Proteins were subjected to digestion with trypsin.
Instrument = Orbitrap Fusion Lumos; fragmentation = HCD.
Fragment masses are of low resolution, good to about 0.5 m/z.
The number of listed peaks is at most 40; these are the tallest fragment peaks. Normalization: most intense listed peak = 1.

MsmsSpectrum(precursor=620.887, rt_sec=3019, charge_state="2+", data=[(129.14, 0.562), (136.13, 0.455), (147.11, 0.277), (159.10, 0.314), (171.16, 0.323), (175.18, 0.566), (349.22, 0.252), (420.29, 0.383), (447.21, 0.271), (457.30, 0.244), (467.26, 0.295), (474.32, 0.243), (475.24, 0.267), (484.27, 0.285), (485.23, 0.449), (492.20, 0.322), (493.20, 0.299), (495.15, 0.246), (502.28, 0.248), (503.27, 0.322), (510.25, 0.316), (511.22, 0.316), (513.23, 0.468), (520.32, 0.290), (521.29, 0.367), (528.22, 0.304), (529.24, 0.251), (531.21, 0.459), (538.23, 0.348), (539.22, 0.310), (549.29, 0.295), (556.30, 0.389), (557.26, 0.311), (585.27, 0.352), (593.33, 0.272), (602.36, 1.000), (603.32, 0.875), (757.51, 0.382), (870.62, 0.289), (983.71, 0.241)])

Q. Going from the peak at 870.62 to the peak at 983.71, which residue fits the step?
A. Subtraction gives 113.09, which matches the residue mass of leucine or isoleucine (L/I) (113.08).

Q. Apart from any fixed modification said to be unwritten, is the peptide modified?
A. None.

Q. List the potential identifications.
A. EKLLALAEVVR
P(correct): 98%

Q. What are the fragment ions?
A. 175.18 [y1] | 502.28 [y4] | 757.51 [y7] | 870.62 [y8] | 983.71 [y9] | 492.20 [y9²⁺] | 484.27 [b4] | 467.26 [b4-NH3] | 556.30 [y10²⁺ or y5-NH3]